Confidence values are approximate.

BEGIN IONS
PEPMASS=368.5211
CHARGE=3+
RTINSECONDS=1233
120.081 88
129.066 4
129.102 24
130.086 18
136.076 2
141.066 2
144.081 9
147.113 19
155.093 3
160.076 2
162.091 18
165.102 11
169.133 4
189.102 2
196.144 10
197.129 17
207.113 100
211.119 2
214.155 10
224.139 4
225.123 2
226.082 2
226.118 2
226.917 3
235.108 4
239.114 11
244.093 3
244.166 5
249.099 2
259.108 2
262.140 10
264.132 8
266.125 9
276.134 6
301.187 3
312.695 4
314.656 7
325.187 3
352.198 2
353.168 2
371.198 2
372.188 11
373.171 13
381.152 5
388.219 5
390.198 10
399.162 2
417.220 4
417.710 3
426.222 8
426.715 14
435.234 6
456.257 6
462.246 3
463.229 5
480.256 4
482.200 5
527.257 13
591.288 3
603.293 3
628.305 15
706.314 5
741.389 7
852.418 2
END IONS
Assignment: SFQLTHQDK
Confidence: confident, 99%
Also possible: none
Calculated monoisotopic mass: 1102.5407 Da | Mass error: +0.7 ppm | Bonds covered: 7 of 8 | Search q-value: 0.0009
Ion assignments: a2 207.113 | F immonium 120.081 | y1-H2O 129.102 | y1 147.113 | y1-NH3 130.086 | y5 628.305 | y7-NH3^2+ 426.715 | y4 527.257 | y3-NH3 373.171 | y3-H2O 372.188 | internal TH 239.114 | y3 390.198 | y2 262.140 | internal HQ 266.125 | y7-H2O^2+ 426.222 | y4^2+ 264.132 | y6 741.389 | y5^2+ 314.656 | internal FQ 276.134 | internal HQD 381.152 | internal THQD 482.200 | internal QLTH 480.256 | b2 235.108 | internal QD 244.093 | internal LTH 352.198 | internal TH-CO 211.119 | y7-NH3 852.418 | y6^2+ 371.198

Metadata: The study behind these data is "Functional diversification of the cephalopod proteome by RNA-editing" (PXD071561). The sample was sourced from Doryteuthis pealeii. The proteins had been digested by trypsin. Precursors were fragmented using HCD; instrument: Orbitrap Exploris 480.